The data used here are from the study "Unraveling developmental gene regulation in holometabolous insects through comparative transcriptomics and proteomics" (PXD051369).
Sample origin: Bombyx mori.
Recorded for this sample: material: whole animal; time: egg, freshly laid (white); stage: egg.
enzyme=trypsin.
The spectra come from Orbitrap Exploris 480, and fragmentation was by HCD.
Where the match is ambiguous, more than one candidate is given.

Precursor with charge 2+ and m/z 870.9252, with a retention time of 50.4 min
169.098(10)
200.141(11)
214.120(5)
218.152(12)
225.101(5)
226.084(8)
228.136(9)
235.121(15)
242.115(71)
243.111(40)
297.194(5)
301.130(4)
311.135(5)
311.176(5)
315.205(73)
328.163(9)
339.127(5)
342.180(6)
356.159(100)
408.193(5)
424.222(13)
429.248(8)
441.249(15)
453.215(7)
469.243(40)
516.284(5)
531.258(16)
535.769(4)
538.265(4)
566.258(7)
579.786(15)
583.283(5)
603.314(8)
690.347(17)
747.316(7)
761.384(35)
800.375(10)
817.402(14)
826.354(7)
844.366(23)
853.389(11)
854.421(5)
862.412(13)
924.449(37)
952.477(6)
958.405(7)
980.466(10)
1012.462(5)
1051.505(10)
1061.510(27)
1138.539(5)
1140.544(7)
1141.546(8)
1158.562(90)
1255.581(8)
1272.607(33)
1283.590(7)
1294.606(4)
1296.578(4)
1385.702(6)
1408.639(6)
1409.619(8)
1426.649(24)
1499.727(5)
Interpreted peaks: 218.15: y(2)+ +AK | 315.21: y(3)+ +P | 429.25: y(4)+ +N | 516.28: y(5)+ +S | 603.31: y(6)+ +S | 690.35: y(7)+ +S | 761.38: y(8)+ +A | 924.45: y(9)+ +Y | 1061.51: y(10)+ +H | 531.26: y(10)++ | 1158.56: y(11)+ +P | 579.79: y(11)++ | 1272.61: y(12)+ +N | 1385.70: y(13)+ +I | 1499.73: y(14)+ +N | 242.12: b(2)+ +[+42.0106]-AQ | 356.16: b(3)+ +N | 469.24: b(4)+ +I | 583.28: b(5)+ +N | 817.40: b(7)+ +PH | 980.47: b(8)+ +Y | 1051.51: b(9)+ +A | 1138.54: b(10)+ +S | 1426.65: b(13)+ +SSN | 200.14: y(2)-H2O+ | 297.19: y(3)-H2O+ | 1140.54: y(11)-H2O+ | 1141.55: y(11)-NH3+ | 1255.58: y(12)-NH3+ | 566.26: b(5)-NH3+ | 800.38: b(7)-NH3+ | 1408.64: b(13)-H2O+ | 1409.62: b(13)-NH3+ | 214.12: a(2)+ | 328.16: a(3)+ | 441.25: a(4)+ | 952.48: a(8)+ | 862.41: prec-NH3++ | 169.10: internal-PA | 228.14: internal-NI | 235.12: internal-PH | 243.11: internal-QN | 301.13: internal-HY | 342.18: internal-NIN
Sequence: [+42.0106]-AQNINPHYASSSNPAK
Chance of being right: 99%
Molecular formula: C74H113N23O26; Share of listed intensity explained: 86%; Protein: Ubiquitin-conjugating enzyme E2 C (101740454, A0A8R1WGW9); Neutral mass: 1739.836 Da